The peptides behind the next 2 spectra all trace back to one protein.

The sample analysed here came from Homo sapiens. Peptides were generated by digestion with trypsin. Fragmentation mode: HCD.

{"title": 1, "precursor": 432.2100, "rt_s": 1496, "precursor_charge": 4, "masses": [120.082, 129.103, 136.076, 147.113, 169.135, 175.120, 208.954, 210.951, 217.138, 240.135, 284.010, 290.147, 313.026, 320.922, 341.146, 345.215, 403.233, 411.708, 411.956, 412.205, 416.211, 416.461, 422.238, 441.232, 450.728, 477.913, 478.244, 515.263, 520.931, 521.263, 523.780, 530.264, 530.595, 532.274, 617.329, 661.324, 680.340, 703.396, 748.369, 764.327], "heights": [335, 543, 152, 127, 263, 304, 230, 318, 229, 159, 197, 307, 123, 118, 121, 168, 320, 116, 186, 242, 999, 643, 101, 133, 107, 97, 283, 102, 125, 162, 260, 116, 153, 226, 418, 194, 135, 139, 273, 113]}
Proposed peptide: M[Oxidation]EQFQKEKEELDR
Probability correct: 99%
Peak labels: [(175.120, "y(1)"), (290.147, "y(2)"), (403.233, "y(3)"), (532.274, "y(4)"), (661.324, "y(5)"), (523.780, "y(8)²⁺"), (441.232, "y(10)³⁺"), (450.728, "y(7)-H2O²⁺"), (515.263, "y(8)-NH3²⁺"), (341.146, "b(3)-CH4SO"), (416.211, "precursor-CH4SO⁴⁺"), (120.082, "immonium F"), (416.461, "precursor-CH4SO⁴⁺ iso1")]

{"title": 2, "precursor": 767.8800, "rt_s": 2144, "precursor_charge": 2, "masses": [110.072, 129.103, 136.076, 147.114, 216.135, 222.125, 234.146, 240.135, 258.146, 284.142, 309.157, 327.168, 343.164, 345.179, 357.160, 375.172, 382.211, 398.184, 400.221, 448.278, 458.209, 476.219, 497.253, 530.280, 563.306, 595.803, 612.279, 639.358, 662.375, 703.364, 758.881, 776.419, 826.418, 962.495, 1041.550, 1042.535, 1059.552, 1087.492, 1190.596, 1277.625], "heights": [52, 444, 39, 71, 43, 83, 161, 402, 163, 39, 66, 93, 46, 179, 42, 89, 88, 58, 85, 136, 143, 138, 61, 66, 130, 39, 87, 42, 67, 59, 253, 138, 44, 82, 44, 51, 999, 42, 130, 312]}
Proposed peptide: EKSMPWNVDTLSK
Probability correct: 90%
Peak labels: [(147.114, "y(1)"), (234.146, "y(2)"), (448.278, "y(4)"), (563.306, "y(5)"), (662.375, "y(6)"), (776.419, "y(7)"), (962.495, "y(8)"), (1059.552, "y(9)"), (530.280, "y(9)²⁺"), (1190.596, "y(10)"), (595.803, "y(10)²⁺"), (1277.625, "y(11)"), (703.364, "y(12)²⁺"), (258.146, "b(2)"), (345.179, "b(3)"), (476.219, "b(4)"), (1087.492, "b(9)"), (129.103, "y(1)-H2O"), (216.135, "y(2)-H2O"), (1041.550, "y(9)-H2O"), (1042.535, "y(9)-NH3"), (240.135, "b(2)-H2O"), (327.168, "b(3)-H2O"), (458.209, "b(4)-H2O"), (758.881, "precursor-H2O²⁺"), (284.142, "PW internal"), (398.184, "PWN internal"), (497.253, "PWNV internal"), (612.279, "PWNVD internal")]

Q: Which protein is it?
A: Hsp90 co-chaperone Cdc37 (CDC37, Q16543).

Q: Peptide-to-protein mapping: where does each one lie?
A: MEQFQKEKEELDR (40-52), EKSMPWNVDTLSK (109-121).

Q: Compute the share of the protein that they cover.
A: 26 of 378 residues, which is 7%.